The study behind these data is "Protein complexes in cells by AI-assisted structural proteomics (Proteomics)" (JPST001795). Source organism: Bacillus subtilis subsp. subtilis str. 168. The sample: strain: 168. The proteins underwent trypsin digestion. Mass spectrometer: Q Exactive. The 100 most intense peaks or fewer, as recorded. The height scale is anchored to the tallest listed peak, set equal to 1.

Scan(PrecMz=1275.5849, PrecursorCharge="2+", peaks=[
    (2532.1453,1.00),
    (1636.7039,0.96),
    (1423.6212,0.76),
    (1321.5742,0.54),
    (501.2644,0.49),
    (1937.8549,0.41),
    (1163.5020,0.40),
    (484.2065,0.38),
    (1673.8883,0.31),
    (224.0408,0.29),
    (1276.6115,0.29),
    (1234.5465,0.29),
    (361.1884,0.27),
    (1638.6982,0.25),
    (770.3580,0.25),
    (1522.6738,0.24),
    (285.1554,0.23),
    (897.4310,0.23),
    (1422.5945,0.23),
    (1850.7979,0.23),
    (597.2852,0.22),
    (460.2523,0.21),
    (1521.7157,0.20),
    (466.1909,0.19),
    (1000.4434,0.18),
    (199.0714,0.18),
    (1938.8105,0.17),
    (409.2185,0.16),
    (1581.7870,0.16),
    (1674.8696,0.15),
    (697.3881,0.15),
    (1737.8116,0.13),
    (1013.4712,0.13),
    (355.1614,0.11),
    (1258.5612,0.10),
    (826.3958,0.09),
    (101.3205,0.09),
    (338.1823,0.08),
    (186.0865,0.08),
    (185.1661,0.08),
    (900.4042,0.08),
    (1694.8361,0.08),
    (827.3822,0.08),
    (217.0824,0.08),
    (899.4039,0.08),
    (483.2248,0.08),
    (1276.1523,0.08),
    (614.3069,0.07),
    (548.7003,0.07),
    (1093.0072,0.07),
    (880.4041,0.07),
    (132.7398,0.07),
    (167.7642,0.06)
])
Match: QGVSELSNVDVTSAYTEMTEAYR
Probability: 99%
Molecular formula: C107H168N28O42S
Precursor mass error: -1.5 ppm
Share of listed intensity explained: 43%
Cleavages seen: 14 of 22
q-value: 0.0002
Measured neutral mass: 2549.155 Da
Annotated peaks:
338.1823  y(2)
409.2185  y(3)
770.3580  y(6)
899.4039  y(7)
1000.4434  y(8)
1163.5020  y(9)
1234.5465  y(10)
1321.5742  y(11)
1422.5945  y(12)
1521.7157  y(13)
1636.7039  y(14)
186.0865  b(2)
285.1554  b(3)
614.3069  b(6)
355.1614  b(4)-NH3
483.2248  b(5)-H2O
484.2065  b(5)-NH3
597.2852  b(6)-NH3
897.4310  b(9)-NH3
199.0714  SE-H2O internal
217.0824  SE internal
900.4042  y(7) isotope